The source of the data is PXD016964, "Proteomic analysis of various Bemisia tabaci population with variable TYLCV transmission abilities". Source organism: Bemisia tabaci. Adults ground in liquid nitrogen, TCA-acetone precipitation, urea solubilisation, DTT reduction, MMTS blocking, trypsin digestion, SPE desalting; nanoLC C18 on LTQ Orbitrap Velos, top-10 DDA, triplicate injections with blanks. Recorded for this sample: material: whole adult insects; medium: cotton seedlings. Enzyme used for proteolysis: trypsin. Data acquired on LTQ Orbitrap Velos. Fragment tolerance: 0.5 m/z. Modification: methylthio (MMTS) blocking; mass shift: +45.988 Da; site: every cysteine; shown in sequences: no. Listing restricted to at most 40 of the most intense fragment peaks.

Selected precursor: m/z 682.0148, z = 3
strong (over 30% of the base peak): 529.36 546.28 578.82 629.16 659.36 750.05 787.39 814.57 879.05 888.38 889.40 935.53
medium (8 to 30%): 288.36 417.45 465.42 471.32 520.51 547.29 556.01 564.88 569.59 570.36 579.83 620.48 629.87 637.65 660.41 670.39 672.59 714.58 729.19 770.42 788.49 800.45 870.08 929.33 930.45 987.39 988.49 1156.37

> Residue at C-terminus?
Arginine (R).

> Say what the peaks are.
y4: 546.28
y5 +L: 659.36
y6 +Q: 787.39
y7 +T: 888.38
y8 +V: 987.39
b4: 471.32
b6 +EE: 729.19
b7 +A: 800.45
b8 +E: 929.33
b8++: 465.42
b9++ +Q: 529.36
b10 +V: 1156.37
b10++: 578.82
b11++ +T: 629.16
b13++ +QL: 750.05
b14++ +E: 814.57
b15++ +E: 879.05
b16++ +I: 935.53
y6-NH3: 770.42
b11-H2O++: 620.48
b15-H2O++: 870.08
y4 isotope: 547.29
y5 isotope: 660.41
y6 isotope: 788.49
y7 isotope: 889.40
b8 isotope: 930.45
y8 isotope: 988.49

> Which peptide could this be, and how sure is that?
KRADEEAEQVTQLEEIR
Conf.: 99%

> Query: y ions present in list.
y4, y5, y6, y7 and y8.

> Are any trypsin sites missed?
2 altogether: after K1 and R2.

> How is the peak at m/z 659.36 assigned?
The m/z 659.36 peak is y5, meaning the last 5 residues (LEEIR), charge 1+.